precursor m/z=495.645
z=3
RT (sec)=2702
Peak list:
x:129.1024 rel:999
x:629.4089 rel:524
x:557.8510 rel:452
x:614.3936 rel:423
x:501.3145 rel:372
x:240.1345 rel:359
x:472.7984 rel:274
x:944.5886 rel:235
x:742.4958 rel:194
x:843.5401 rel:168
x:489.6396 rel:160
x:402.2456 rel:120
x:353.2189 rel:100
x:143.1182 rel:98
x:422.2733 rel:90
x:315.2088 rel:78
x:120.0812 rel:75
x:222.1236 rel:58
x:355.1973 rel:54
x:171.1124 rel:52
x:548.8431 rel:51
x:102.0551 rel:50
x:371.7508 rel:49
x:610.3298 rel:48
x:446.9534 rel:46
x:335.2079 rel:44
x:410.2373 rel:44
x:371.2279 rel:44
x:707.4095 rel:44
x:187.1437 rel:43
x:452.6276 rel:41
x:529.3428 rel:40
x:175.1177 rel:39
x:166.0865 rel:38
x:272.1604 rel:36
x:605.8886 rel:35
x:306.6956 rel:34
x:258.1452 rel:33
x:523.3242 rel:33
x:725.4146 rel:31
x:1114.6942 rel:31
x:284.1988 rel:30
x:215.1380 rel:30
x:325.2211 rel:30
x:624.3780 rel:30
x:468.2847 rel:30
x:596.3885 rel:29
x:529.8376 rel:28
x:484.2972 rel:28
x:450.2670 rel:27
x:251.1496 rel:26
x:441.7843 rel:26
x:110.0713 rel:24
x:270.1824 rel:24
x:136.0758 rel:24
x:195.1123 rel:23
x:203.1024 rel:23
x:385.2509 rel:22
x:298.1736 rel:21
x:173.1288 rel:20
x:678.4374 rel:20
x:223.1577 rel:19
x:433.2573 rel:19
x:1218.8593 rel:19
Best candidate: EKLGITTIKVNIR
Confidence in the match: very strong, 99%
Could also be: none
Modifications: none
Bond coverage: 11 of 12
From protein: Glycine amidinotransferase, mitochondrial (GATM, P50440)
Peak assignments: a1 (102.0551), int(LG-CO) (143.1182), int(LG) (171.1124), y1 (175.1177), int(IT-CO) (187.1437), int(TT) (203.1024), int(IT) (215.1380), b2-H2O (240.1345), b2 (258.1452), int(GIT) (272.1604), int(LGI) (284.1988), y5-NH3 2+ (306.6956), y5 2+ (315.2088), b3-H2O (353.2189), b3 (371.2279), y6 2+ (371.7508), y3 (402.2456), b4-H2O (410.2373), y7 2+ (422.2733), y12 3+ (452.6276), y8 2+ (472.7984), p-H2O 3+ (489.6396), y4 (501.3145), b5-H2O (523.3242), y9 2+ (529.3428), y10-H2O 2+ (548.8431), y10 2+ (557.8510), y11 2+ (614.3936), b6-H2O (624.3780), y5 (629.4089), y12 2+ (678.4374), b7-H2O (725.4146), y6 (742.4958), y7 (843.5401), y8 (944.5886), y10 (1114.6942)

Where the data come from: Organism: Homo sapiens. Acquired with HCD fragmentation.